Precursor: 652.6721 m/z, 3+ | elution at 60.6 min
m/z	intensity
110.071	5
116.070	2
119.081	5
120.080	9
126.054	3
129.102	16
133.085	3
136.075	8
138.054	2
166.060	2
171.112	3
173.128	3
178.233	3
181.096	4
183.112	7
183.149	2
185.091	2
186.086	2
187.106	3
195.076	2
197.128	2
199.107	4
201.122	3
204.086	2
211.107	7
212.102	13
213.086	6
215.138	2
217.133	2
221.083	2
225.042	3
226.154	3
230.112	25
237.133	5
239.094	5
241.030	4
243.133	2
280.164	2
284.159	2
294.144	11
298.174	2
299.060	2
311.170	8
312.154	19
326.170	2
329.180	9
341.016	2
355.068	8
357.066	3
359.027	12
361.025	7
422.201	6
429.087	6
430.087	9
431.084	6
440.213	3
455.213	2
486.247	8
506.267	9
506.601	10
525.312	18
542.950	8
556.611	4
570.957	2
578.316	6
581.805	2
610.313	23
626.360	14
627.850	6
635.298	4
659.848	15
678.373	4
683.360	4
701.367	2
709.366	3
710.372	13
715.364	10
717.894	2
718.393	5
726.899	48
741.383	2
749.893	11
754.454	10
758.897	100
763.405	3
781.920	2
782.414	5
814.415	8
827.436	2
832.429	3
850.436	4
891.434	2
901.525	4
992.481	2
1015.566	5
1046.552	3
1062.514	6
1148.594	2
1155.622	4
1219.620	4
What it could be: {"(-17.03)-QVTQPTVGM(+15.99)NFKTPRGPV": "near certain, 99%"}
Modified residues: cyclisation to pyroglutamate on the N-terminus and oxidation on M9
Elemental formula: C86H138N24O26S
Precursor error: +0.5 ppm
Bonds covered: 13 of 17
From protein: Small ribosomal subunit protein eS17 (RPS17, P08708)
Protein positions: 118-135
Identified fragments:
120.080: immonium F
171.112: internal PT-CO
173.128: internal VT-CO
181.096: internal PT-H2O
183.112: a2
197.128: y2-H2O
199.107: internal PT
201.122: internal VT
211.107: b2
212.102: internal TQ-H2O
215.138: y2
230.112: internal TQ
280.164: internal PTV-H2O
284.159: a3
294.144: b3-H2O
298.174: internal PTV
311.170: internal VTQ-H2O
312.154: b3
329.180: internal VTQ
422.201: b4-H2O
440.213: b4
525.312: y5
578.316: y11-CH4SO++
581.805: y10++
610.313: y11++
626.360: y6
627.850: y12-CH4SO++
659.848: y12++
678.373: y13-CH4SO++
701.367: y13-H2O++
710.372: y13++
726.899: y14-CH4SO++
749.893: y14-H2O++
754.454: y7
758.897: y14++
814.415: y15-NH3++
901.525: y8
1015.566: y9
1155.622: y11-CH4SO
1219.620: y11

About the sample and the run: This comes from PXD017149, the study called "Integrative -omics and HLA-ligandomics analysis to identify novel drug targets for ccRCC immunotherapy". The sample analysed here came from Homo sapiens. Keep in mind that nobody digested this sample with a protease before measuring it. Spectra were recorded on LTQ Orbitrap using HCD fragmentation.